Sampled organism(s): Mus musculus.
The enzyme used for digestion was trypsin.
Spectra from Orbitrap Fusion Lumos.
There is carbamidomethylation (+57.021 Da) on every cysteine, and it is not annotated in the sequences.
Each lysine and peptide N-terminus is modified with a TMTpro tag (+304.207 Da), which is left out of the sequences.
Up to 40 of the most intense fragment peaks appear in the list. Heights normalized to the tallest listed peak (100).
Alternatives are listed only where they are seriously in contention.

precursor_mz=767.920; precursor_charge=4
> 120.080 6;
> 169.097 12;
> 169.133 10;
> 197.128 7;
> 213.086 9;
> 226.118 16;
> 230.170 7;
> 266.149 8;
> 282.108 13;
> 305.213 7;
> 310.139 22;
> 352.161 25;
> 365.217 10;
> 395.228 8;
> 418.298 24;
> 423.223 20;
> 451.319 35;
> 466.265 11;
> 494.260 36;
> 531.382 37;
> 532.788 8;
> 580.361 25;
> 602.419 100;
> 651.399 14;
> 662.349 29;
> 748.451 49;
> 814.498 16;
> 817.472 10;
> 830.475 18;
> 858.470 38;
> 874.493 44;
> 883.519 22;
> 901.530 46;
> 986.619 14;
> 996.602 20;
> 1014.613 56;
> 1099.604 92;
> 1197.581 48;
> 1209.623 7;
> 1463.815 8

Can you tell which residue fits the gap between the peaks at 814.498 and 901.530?
The spacing of 87.032 matches serine (S), whose residue mass is 87.032.

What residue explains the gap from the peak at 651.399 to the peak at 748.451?
Gap of 97.052 observed, consistent with residue mass 97.053 for proline (P).

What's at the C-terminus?
It is lysine (K).

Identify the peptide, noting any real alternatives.
LLAPDSLPPDLAPAPVPQGS[Phospho]PAEK - almost certain, 99%

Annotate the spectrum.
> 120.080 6 [unassigned];
> 169.097 12 [AP internal];
> 169.133 10 [PV-CO internal];
> 197.128 7 [PV internal];
> 213.086 9 [PD internal];
> 226.118 16 [PQ internal];
> 230.170 7 [unassigned];
> 266.149 8 [PAP internal];
> 282.108 13 [unassigned];
> 305.213 7 [intact tag];
> 310.139 22 [PPD internal];
> 352.161 25 [unassigned];
> 365.217 10 [PAPV internal];
> 395.228 8 [SLPP internal];
> 418.298 24 [b1];
> 423.223 20 [LPPD internal];
> 451.319 35 [y1];
> 466.265 11 [unassigned];
> 494.260 36 [PPDLA internal];
> 531.382 37 [b2];
> 532.788 8 [unassigned];
> 580.361 25 [y2];
> 602.419 100 [b3];
> 651.399 14 [y3];
> 662.349 29 [unassigned];
> 748.451 49 [y4];
> 814.498 16 [b5];
> 817.472 10 [y5-H3PO4];
> 830.475 18 [unassigned];
> 858.470 38 [unassigned];
> 874.493 44 [y6-H3PO4];
> 883.519 22 [b6-H2O];
> 901.530 46 [b6];
> 986.619 14 [a7];
> 996.602 20 [b7-H2O];
> 1014.613 56 [b7];
> 1099.604 92 [y8-H3PO4];
> 1197.581 48 [y8];
> 1209.623 7 [unassigned];
> 1463.815 8 [y12-H3PO4]